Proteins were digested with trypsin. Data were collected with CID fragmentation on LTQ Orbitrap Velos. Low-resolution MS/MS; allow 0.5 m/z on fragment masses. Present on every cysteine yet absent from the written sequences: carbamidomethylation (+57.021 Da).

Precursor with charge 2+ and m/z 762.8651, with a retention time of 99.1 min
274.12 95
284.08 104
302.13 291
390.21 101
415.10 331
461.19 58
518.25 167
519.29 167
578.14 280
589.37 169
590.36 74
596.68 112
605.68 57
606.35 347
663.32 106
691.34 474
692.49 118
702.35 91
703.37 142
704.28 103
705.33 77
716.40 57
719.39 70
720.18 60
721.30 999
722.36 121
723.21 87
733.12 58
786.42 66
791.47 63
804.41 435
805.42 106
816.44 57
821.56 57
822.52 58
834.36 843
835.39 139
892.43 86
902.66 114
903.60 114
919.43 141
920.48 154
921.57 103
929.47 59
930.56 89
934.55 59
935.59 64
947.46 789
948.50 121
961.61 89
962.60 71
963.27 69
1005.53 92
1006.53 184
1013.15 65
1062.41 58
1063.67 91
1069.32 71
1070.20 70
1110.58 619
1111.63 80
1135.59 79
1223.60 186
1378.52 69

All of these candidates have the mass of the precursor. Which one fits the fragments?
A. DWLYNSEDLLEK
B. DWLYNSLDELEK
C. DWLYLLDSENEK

C = DWLYLLDSENEK.

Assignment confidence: 0.99
Assignments:
- y3, 390.21
- y5, 606.35
- y6, 721.30
- y7, 834.36
- y8, 947.46
- y9, 1110.58
- y10, 1223.60
- b2, 302.13
- b3, 415.10
- b4, 578.14
- b5, 691.34
- b6, 804.41
- b7, 919.43
- b8, 1006.53
- b9, 1135.59
- b11, 1378.52
- y6-H2O, 703.37
- y7-H2O, 816.44
- y8-H2O, 929.47
- b2-H2O, 284.08
- b6-H2O, 786.42
- a2, 274.12
- a5, 663.32
- b5 isotope, 692.49
- y6 isotope, 722.36
- b6 isotope, 805.42
- y7 isotope, 835.39
- y8 isotope, 948.50
- y9 isotope, 1111.63